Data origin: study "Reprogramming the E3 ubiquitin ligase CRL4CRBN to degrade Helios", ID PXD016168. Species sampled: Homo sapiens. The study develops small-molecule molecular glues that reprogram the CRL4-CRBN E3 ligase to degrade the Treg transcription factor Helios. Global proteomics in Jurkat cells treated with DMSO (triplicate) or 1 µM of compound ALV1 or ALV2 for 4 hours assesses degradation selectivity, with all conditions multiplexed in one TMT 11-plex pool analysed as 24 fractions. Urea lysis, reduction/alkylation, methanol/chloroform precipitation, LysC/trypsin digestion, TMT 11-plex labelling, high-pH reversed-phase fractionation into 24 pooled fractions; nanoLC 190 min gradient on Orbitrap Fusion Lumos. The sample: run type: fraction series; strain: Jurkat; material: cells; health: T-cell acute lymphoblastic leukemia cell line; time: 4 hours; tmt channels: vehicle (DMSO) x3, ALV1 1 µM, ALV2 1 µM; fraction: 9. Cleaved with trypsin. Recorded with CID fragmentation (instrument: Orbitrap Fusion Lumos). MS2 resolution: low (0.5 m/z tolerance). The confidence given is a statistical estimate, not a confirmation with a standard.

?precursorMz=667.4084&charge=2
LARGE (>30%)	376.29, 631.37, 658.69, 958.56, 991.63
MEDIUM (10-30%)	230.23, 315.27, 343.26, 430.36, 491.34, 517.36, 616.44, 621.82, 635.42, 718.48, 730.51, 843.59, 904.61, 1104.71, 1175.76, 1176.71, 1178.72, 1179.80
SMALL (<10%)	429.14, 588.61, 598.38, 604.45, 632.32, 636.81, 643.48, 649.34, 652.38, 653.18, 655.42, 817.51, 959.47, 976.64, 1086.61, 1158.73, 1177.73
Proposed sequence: (tmt)-ISSVNLDK(tmt)
ID confidence: high
Modifications: a TMT 6/10/11-plex tag on the N-terminus and a TMT 6/10/11-plex tag on K8; Theoretical neutral mass: 1332.8019 Da; Error: +0.3 ppm; Bonds covered: 7 of 7; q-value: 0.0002; Residues the ladder does not order: none
Peak annotations: a1+ = 315.27, b1+ = 343.26, y1+ = 376.29, b2+ = 430.36, y2+ = 491.34, b3+ = 517.36, b4-H2O+ = 598.38, y3+ = 604.45, b4+ = 616.44, precursor-H2O++ = 658.69, y4+ = 718.48, b5+ = 730.51, y5+ = 817.51, b6+ = 843.59, y6+ = 904.61, b7+ = 958.56, b7+ isotope = 959.47, y7+ = 991.63